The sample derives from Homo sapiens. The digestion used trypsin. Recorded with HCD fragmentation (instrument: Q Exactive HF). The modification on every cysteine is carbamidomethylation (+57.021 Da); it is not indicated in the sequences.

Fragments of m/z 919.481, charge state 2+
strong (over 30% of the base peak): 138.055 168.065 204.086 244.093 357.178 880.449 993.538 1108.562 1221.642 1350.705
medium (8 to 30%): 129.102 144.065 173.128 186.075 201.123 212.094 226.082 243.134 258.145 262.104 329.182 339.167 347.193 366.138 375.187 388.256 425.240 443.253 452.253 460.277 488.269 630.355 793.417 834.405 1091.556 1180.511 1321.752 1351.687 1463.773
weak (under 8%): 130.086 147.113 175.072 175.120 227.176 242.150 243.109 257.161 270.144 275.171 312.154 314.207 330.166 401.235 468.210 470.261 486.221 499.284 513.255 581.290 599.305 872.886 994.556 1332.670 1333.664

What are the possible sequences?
{"SSSLLELDLSYNQLQK": "secure"}

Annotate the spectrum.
{"147.113": "y1", "275.171": "y2", "388.256": "y3", "630.355": "y5", "793.417": "y6", "880.449": "y7", "993.538": "y8", "1108.562": "y9", "1221.642": "y10", "1350.705": "y11", "1463.773": "y12", "175.072": "b2", "262.104": "b3", "375.187": "b4", "488.269": "b5", "129.102": "y1-H2O", "130.086": "y1-NH3", "257.161": "y2-H2O", "258.145": "y2-NH3", "499.284": "y4-NH3", "1332.670": "y11-H2O", "1333.664": "y11-NH3", "244.093": "b3-H2O", "357.178": "b4-H2O", "470.261": "b5-H2O", "599.305": "b6-H2O", "347.193": "a4", "460.277": "a5", "173.128": "int(SL-CO)", "201.123": "int(SL)", "227.176": "int(LL)", "242.150": "int(QL)", "243.109": "int(NQ)", "243.134": "int(LE)", "314.207": "int(SLL)", "443.253": "int(SLLE)"}

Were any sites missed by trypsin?
Zero missed sites.

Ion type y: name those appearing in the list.
y1, y2, y3, y5, y6, y7, y8, y9, y10, y11 and y12.

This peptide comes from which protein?
Fibromodulin (FMOD, Q06828), residues 292 to 307.